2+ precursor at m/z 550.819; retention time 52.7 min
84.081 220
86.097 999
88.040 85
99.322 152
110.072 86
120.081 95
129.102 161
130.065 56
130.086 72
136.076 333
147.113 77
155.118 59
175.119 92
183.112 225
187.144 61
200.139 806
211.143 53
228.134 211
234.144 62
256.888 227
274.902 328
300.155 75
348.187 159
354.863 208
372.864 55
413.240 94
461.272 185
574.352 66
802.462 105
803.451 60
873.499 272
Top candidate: NLADLIINSK
Confidence in the match: confident
Not ruled out: nothing close
Modifications: none
Elemental formula: C48H85N13O16
Intensity explained: 64%
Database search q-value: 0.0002
Source protein: Probable 26S proteasome subunit YTA6 (YTA6, P40328)
Protein positions: 31-40
Protein's organism: Saccharomyces cerevisiae
Peak labels:
147.113 y1
234.144 y2
348.187 y3
461.272 y4
574.352 y5
802.462 y7
873.499 y8
228.134 b2
129.102 y1-H2O
130.086 y1-NH3
200.139 a2
300.155 internal-LAD
413.240 internal-LADL
84.081 imm(K-NH3)
86.097 imm(L/I)
88.040 imm(D)

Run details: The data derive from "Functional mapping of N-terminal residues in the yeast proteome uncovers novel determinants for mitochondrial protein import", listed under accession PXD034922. Species: Saccharomyces cerevisiae. Proteins were cut into peptides with trypsin. Acquired on Q Exactive with HCD.